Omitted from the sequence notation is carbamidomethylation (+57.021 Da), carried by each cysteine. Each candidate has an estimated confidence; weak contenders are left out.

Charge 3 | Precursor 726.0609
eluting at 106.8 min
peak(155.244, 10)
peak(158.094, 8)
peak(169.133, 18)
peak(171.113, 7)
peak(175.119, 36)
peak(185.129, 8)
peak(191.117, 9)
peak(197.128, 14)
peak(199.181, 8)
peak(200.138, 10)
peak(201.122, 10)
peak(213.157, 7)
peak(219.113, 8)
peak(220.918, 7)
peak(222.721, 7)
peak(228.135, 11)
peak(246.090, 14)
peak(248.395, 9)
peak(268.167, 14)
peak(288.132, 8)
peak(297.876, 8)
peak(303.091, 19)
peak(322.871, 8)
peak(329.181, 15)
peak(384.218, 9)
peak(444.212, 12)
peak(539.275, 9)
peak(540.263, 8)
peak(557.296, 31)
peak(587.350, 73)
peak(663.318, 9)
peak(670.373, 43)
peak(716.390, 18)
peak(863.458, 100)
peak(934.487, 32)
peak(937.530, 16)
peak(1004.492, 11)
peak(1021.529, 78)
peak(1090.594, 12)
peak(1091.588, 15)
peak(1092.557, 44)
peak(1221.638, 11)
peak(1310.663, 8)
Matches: {"ITNIDIPVAFASAFEGEIIR": 0.99}
Modifications: none; Elemental formula: C100H158N24O30; Calculated monoisotopic mass: 2175.1576 Da; Error: +1.5 ppm; Intensity explained: 75%; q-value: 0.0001; Precursor neutral mass: 2175.161 Da; Order not fixed by the main ion series: I1-N3, I4-D5, P7-V8, G16-I19
Peak annotations: 158.094 (y1-NH3); 171.113 (internal-VA); 175.119 (y1); 191.117 (internal-AF-CO); 197.128 (b2-H2O); 200.138 (internal-NI-CO); 219.113 (internal-AF); 228.135 (internal-NI); 268.167 (internal-PVA); 329.181 (b3); 539.275 (b5-H2O); 540.263 (b5-NH3); 557.296 (b5); 587.350 (y5); 670.373 (b6); 716.390 (y6); 863.458 (y7); 934.487 (y8); 937.530 (b9); 1004.492 (y9-NH3); 1021.529 (y9); 1092.557 (y10); 1221.638 (y11-H2O); 1310.663 (y12)

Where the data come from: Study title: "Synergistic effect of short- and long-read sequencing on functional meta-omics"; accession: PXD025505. The sample: organism: human gut metagenome; material: feces; clinical group: healthy; extract: protein fraction from sequential DNA/RNA/protein extraction, in-gel tryptic digest. Protein digestion was performed with trypsin. Mass spectrometer used: Q Exactive HF.